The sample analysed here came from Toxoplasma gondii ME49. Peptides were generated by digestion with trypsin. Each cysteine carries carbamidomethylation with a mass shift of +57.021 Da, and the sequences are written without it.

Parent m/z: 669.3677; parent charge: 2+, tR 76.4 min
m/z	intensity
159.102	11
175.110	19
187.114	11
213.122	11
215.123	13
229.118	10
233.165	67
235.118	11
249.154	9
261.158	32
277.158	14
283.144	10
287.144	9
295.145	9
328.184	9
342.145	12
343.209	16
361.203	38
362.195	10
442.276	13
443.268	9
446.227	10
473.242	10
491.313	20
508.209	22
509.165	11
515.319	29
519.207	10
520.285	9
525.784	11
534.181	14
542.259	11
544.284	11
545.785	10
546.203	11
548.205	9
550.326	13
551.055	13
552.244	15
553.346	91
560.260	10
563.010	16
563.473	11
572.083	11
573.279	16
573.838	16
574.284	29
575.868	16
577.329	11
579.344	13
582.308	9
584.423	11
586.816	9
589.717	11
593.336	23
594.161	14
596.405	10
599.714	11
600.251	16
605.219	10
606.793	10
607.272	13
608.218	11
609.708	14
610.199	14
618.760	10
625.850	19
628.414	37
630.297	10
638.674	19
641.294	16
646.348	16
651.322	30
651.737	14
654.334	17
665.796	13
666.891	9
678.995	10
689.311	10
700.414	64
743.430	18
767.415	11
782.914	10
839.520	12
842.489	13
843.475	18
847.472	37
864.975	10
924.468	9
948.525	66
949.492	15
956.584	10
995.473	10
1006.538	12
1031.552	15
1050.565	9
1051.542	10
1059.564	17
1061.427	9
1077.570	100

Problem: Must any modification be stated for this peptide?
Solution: No, none.

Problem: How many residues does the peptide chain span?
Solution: 11 residues.

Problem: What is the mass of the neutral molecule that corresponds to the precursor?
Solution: Take the m/z, subtract 1.00728, multiply what remains by 2, and you get 1336.721 Da.

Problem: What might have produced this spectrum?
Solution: FIETFFPLPAR
Confidence: secure

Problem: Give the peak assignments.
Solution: 343.209 (y3), 553.346 (y5), 700.414 (y6), 847.472 (y7), 948.525 (y8), 1077.570 (y9), 261.158 (b2), 1059.564 (y9-H2O), 586.816 (y10-H2O++), 473.242 (b4-H2O), 233.165 (a2)